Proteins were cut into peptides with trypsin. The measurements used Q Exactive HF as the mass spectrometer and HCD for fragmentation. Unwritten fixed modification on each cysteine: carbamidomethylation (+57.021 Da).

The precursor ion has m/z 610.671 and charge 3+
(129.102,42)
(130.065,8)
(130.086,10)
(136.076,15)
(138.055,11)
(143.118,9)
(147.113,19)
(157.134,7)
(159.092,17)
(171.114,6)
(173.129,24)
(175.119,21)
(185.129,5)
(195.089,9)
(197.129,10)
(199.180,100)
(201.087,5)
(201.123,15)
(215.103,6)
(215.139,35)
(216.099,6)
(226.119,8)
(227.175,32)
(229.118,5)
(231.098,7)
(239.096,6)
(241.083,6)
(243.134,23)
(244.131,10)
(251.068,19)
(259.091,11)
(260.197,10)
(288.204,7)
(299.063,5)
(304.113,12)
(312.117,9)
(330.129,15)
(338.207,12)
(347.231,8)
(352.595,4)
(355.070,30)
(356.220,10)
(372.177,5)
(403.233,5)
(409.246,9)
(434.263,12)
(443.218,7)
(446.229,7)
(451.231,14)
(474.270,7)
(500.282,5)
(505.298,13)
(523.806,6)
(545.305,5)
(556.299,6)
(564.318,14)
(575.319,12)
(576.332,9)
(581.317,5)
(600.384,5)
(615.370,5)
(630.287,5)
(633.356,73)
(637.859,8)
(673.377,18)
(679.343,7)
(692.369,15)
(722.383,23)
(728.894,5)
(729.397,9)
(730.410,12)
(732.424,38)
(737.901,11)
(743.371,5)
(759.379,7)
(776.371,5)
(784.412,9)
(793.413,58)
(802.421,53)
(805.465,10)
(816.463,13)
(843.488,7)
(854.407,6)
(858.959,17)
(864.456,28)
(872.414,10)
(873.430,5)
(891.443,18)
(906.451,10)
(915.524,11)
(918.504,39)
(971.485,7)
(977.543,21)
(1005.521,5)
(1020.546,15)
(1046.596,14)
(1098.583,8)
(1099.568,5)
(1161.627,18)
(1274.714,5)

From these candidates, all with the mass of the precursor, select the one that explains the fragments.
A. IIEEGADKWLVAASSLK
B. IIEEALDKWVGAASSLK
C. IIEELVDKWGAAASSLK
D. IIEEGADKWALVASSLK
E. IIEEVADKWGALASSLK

B, i.e. IIEEALDKWVGAASSLK.

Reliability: 0.99
Identified fragments: y1-H2O (129.102) | y1-NH3 (130.086) | y1 (147.113) | internal-AL-CO (157.134) | imm. W (159.092) | internal-SL-CO (173.129) | internal-AL (185.129) | a2 (199.180) | internal-EA (201.087) | internal-SL (201.123) | internal-IE-CO (215.139) | b2 (227.175) | internal-LD (229.118) | internal-EE-CO (231.098) | internal-EE-H2O (241.083) | internal-IE (243.134) | internal-DK (244.131) | internal-EE (259.091) | y2 (260.197) | internal-EEA-H2O (312.117) | internal-EEA (330.129) | b3-H2O (338.207) | y3 (347.231) | b3 (356.220) | internal-IEE (372.177) | y4 (434.263) | y5 (505.298) | y10^2 (523.806) | b5 (556.299) | y6 (576.332) | y11^2 (581.317) | y7 (633.356) | y12^2 (637.859) | y13^2 (673.377) | y14-H2O^2 (728.894) | y8 (732.424) | y14^2 (737.901) | b7 (784.412) | y15-H2O^2 (793.413) | y15^2 (802.421) | y16^2 (858.959) | y9 (918.504) | y10 (1046.596) | b9 (1098.583) | y11 (1161.627) | y12 (1274.714)